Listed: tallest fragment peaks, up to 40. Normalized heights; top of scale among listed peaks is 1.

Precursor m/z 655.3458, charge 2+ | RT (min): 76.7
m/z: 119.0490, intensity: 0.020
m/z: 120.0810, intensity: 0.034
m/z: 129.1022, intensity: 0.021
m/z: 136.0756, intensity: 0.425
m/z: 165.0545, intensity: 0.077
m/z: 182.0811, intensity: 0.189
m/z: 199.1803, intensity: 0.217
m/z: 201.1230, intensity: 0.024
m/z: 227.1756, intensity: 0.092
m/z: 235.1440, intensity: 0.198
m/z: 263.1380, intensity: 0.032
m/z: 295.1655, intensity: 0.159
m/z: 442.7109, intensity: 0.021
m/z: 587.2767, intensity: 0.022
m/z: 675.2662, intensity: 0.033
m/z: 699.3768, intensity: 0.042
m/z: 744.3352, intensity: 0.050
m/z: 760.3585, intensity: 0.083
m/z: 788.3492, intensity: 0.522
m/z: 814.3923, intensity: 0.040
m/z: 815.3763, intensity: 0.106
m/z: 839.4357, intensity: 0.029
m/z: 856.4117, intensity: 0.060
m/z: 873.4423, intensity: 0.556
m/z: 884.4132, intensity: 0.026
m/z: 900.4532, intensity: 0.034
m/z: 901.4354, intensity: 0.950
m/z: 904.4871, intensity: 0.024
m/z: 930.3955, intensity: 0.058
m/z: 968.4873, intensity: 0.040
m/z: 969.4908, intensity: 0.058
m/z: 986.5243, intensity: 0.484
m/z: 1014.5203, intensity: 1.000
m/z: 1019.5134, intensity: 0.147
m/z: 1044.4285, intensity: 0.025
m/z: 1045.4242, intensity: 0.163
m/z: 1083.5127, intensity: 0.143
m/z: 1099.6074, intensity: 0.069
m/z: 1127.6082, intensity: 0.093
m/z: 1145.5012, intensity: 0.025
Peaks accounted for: 182.0811: y1 +Y, 295.1655: y2 +L, 968.4873: y7, 1083.5127: y8 +D, 227.1756: b2 +LL, 904.4871: y7-CH4SO, 1019.5134: y8-CH4SO, 199.1803: a2, 136.0756: immonium Y
Sequences that fit:
#1 LLDEM(ox)QRLLY | 99%
Modified residues: oxidation on M5 | Molecular formula: C58H96N14O18S | Explained intensity: 22% | Backbone bonds with an ion: 4 of 9 | Taxon: Homo sapiens | Measured neutral mass: 1308.677 Da | Order not fixed by the main ion series: E4-L8

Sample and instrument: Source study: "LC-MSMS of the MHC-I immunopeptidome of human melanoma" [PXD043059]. The biological material was derived from Homo sapiens. The analysis was done without digesting the sample with a protease. The peptides were measured on orbitrap.